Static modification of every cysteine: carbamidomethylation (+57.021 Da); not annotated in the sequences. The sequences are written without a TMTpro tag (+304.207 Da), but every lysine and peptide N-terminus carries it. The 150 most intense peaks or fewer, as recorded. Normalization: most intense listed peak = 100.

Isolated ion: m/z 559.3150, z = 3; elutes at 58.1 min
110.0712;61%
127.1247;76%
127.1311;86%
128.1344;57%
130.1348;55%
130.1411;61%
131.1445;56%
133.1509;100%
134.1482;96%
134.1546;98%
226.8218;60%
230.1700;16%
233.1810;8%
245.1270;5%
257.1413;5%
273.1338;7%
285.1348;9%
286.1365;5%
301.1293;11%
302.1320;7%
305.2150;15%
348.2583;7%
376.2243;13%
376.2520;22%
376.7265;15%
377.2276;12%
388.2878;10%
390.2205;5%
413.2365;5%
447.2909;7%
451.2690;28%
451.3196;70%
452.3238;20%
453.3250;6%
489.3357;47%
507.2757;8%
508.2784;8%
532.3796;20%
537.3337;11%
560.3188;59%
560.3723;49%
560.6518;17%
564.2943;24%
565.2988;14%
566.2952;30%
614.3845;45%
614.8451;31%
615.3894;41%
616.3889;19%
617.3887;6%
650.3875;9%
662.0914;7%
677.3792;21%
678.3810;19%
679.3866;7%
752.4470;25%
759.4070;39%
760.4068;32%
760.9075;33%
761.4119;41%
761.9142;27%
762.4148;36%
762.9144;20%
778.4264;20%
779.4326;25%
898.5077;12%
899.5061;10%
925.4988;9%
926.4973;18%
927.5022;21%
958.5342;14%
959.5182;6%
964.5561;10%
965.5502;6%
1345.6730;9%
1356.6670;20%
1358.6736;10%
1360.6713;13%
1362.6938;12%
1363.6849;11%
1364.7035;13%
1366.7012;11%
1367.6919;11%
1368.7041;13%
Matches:
* SDGLTFHYK (near certain)
Monoisotopic mass: 1674.9227 Da
Error: +0.3 ppm
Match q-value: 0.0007
Residues the ladder does not order: S1-D2
Interpreted peaks:
imm(H)	110.07
reporter	127.12
reporter	127.13
reporter	128.13
reporter	130.13
reporter	130.14
reporter	131.14
reporter	133.15
reporter	134.15
reporter	134.15
whole tag	305.22
y3^2+	376.22
y1	451.32
y1 iso1	452.32
y1 iso2	453.33
b2	507.28
b3	564.29
b3 iso1	565.30
y2	614.38
b4	677.38
b5	778.43
y4	898.51
y4 iso1	899.51
b6	925.50

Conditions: The digestion used trypsin. Analysis was carried out on Orbitrap Fusion Lumos.